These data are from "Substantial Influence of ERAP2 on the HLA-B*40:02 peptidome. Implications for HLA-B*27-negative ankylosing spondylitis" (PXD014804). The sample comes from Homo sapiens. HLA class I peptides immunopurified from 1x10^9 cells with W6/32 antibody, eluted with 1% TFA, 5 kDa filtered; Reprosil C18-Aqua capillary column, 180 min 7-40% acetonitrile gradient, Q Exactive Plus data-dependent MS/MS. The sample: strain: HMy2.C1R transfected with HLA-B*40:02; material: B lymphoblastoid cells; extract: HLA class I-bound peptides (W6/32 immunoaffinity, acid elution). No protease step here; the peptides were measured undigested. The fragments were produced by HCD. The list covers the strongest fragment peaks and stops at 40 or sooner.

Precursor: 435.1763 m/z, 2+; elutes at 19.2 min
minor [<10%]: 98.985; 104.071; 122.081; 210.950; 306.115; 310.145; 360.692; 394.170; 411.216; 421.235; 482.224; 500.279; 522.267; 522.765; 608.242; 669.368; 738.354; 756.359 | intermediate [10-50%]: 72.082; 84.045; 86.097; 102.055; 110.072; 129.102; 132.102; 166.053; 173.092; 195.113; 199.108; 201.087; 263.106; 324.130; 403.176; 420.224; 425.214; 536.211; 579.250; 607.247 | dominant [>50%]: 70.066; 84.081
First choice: ADHPDAPM[Oxidation]
ID confidence: 99%
Other candidates: none in contention
Modifications: oxidation on M8 | Chemical formula: C35H52N10O14S | Bonds covered: 4 of 7 | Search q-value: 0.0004 | Protein: Mortality factor 4-like protein 1 (MORF4L1, Q9UBU8) | Precursor neutral mass: 868.338 Da | Stretches of unproven order: A1-H3, P4-D5
Fragment matches: 166.053 y1; 263.106 y2; 324.130 b3; 536.211 b5; 607.247 b6; 102.055 y1-CH4SO; 199.108 y2-CH4SO; 482.224 y5-CH4SO; 403.176 b4-H2O; 579.250 a6; 70.066 immonium P; 110.072 immonium H